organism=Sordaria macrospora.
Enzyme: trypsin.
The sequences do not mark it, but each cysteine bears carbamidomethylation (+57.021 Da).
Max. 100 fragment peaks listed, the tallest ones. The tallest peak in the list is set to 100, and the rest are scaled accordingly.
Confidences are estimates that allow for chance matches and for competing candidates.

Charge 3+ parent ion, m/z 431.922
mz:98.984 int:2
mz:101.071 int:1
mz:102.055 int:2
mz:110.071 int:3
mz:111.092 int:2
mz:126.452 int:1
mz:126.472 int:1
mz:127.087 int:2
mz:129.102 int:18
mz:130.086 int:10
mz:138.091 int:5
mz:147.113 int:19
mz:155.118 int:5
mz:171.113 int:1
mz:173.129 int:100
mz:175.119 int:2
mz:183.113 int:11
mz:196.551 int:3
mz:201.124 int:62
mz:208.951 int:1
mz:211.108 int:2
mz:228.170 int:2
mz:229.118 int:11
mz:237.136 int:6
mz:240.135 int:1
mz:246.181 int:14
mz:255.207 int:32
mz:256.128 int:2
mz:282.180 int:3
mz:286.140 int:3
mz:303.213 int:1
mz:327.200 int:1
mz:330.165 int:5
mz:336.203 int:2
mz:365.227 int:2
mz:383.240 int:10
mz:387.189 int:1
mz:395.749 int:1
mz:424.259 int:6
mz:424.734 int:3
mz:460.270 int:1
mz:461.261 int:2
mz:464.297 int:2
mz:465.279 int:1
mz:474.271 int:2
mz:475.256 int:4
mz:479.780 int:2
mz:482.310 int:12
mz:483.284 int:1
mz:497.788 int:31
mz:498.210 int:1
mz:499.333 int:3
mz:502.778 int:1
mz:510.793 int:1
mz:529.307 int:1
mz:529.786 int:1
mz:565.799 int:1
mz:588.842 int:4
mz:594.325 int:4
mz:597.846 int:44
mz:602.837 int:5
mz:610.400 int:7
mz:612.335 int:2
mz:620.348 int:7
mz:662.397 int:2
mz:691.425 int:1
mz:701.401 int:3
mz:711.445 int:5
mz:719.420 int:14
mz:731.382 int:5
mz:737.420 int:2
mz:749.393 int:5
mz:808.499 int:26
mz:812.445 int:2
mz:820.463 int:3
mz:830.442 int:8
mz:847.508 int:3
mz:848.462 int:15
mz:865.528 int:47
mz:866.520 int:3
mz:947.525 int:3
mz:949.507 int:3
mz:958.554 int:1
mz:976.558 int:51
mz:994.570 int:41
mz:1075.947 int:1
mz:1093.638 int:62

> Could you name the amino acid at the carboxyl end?
Residue: lysine (K).

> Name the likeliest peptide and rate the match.
VTVEGPTKVHVK (99%)

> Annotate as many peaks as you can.
173.129: a2
201.124: b2
1093.638: y10
976.558: y9-H2O
865.528: y8
597.846: y11++
994.570: y9
497.788: y9++
808.499: y7
147.113: y1
129.102: y1-H2O
246.181: y2
482.310: y4
183.113: b2-H2O
229.118: int. VE
383.240: y3
130.086: y1-NH3
610.400: y5
424.259: y8-H2O++
237.136: int. VH
711.445: y6
330.165: int. TVE
588.842: y11-H2O++
286.140: int. VEG
282.180: b3-H2O
847.508: y8-H2O
110.071: imm. H
662.397: int. PTKVHV
812.445: b8
102.055: imm. E
228.170: y2-H2O
211.108: int. VE-H2O
464.297: y4-H2O
256.128: int. GPT
336.203: int. VHV
365.227: y3-H2O
395.749: y7-H2O++
465.279: y4-NH3
387.189: int. TVEG

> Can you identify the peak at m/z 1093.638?
The ion observed at m/z 1093.638 is y10. It represents the last 10 residues (VEGPTKVHVK), charge 1+.